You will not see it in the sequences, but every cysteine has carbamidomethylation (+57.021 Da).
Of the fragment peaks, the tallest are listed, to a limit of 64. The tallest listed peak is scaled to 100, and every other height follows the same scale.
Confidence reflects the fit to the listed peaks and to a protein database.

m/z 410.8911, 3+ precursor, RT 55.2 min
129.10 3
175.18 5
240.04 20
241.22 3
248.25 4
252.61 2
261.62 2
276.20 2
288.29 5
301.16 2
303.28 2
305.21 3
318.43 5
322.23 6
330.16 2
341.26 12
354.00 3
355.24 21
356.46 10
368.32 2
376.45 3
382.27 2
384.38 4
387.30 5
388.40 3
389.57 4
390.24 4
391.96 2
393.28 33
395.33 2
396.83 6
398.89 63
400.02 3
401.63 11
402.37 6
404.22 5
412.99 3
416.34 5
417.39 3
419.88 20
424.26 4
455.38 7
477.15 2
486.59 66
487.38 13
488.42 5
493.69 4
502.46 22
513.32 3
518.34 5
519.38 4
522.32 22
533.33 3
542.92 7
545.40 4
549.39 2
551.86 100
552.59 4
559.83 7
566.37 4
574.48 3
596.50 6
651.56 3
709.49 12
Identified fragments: 175.18 (y_1); 322.23 (y_2); 393.28 (y_3); 522.32 (y_4); 424.26 (y_7++); 502.46 (y_8++); 551.86 (y_9++); 129.10 (b_2); 384.38 (b_4); 709.49 (b_7); 355.24 (b_7++); 419.88 (b_8++)
Putative peptide: GAVRPDIEAFR (secure, 99%)
Molecular formula: C54H87N17O16; Backbone bonds with an ion: 7 of 10; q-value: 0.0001; Protein match: tRNA uridine(34) hydroxylase (trhO, O31457); Location: 147-157; Observed mass: 1229.651 Da; Residues whose order the peaks leave open: G1-A2, P5-I7

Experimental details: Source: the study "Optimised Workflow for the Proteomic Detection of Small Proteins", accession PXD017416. Source organism: Bacillus subtilis subsp. subtilis str. 168. Sample conditions: strain: 168 trp+; material: cells; extract: trypsin digest; method: LTQ Orbitrap Elite, CID. The digest was prepared with trypsin. Peptide fragmentation: CID. Expect fragment mass errors of up to 0.5 m/z.